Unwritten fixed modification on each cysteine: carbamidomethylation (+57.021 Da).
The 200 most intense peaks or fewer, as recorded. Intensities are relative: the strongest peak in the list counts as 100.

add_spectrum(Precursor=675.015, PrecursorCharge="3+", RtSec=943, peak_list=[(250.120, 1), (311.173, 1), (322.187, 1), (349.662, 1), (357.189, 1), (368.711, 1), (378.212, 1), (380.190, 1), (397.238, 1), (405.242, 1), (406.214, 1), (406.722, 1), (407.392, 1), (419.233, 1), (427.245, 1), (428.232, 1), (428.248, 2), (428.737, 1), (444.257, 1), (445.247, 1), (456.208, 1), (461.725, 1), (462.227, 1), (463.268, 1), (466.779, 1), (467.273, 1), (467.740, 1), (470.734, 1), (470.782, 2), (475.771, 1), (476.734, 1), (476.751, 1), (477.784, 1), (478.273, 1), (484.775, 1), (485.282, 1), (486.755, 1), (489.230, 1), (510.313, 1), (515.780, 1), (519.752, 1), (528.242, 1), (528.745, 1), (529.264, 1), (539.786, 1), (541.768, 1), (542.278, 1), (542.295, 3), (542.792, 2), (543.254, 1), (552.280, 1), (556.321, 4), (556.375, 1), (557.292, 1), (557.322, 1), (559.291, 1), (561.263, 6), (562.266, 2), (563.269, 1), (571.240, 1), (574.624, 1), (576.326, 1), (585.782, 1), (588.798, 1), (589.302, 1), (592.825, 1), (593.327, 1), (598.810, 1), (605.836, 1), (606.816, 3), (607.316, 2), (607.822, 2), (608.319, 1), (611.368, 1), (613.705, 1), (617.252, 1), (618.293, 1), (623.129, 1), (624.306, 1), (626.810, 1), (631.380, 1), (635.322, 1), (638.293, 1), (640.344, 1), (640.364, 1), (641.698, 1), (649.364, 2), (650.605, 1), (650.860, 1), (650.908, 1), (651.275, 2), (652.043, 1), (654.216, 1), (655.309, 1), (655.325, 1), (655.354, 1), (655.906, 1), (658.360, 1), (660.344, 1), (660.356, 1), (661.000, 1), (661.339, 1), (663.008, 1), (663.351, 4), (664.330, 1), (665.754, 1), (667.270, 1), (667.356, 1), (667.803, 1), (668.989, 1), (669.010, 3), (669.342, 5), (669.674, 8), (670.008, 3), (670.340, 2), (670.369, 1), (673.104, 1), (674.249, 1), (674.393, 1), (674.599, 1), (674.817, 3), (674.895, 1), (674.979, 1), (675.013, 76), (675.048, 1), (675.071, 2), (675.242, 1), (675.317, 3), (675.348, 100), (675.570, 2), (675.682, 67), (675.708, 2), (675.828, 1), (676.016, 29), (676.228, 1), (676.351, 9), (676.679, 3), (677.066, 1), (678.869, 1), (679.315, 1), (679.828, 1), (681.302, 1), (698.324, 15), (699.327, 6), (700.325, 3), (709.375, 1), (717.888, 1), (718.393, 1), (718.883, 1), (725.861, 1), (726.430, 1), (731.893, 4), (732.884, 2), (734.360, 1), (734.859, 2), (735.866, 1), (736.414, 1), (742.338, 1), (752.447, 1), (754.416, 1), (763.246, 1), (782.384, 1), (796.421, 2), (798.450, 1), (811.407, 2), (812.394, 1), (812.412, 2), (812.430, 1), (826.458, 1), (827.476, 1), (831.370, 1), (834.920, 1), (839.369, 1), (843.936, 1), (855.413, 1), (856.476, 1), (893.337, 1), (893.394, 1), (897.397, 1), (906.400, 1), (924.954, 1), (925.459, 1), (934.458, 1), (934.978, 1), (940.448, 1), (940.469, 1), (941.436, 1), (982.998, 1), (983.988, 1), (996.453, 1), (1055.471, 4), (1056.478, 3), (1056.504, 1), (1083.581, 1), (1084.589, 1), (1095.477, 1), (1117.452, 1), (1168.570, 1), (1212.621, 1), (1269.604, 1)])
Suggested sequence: RAEAKPTTIDEIHEQER (confident)
Chemical formula: C84H139N27O31 | Theoretical neutral mass: 2022.0130 Da | Share of listed intensity explained: 36% | Cleavages seen: 11 of 16 | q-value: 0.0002 | Residues whose order the peaks leave open: R1-E3, P6-T7, E14-E16
Assignments: 675.013: precursor^3, 698.324: y5, 669.674: precursor-NH3^3+i, 699.327: y5+i, 561.263: y4, 669.342: precursor-NH3^3, 556.321: b5, 663.351: b12^2, 731.893: b13^2, 1055.471: y8, 606.816: b11^2, 542.295: b10^2, 669.010: precursor-H2O^3, 1056.478: y8+i, 700.325: y5+2i, 670.008: precursor-NH3^3+2i, 670.340: precursor-NH3^3+3i, 811.407: y6, 542.792: b10^2+i, 607.822: b11^2+2i, 812.412: y6+i, 607.316: b11^2+i, 428.248: internal-KPTT, 562.266: y4+i, 461.725: y7-H2O^2, 1212.621: b11, 940.448: y7, 543.254: y4-H2O, 681.302: y5-NH3, 419.233: b8-H2O^2, 925.459: b16^2+i, 368.711: b7-H2O^2, 924.954: b16^2, 736.414: b7-H2O, 470.734: y7^2, 1168.570: y9, 608.319: b11^2+3i, 462.227: y7-H2O^2+i, 1084.589: b10+i, 557.322: b5+i, 1083.581: b10, 734.360: y12^2, 528.745: y8^2+i, 484.775: b9^2, 528.242: y8^2, 357.189: b3, 349.662: y5^2, 563.269: y4+2i, 475.771: b9-H2O^2, 1269.604: y10, 726.430: a7, 428.232: b4, 754.416: b7

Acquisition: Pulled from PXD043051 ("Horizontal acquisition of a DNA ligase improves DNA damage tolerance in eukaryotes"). Sampled organism(s): Adineta vaga. Recorded for this sample: material: whole animal soluble protein extract. The enzyme used for digestion was trypsin. Source instrument: timsTOF Pro.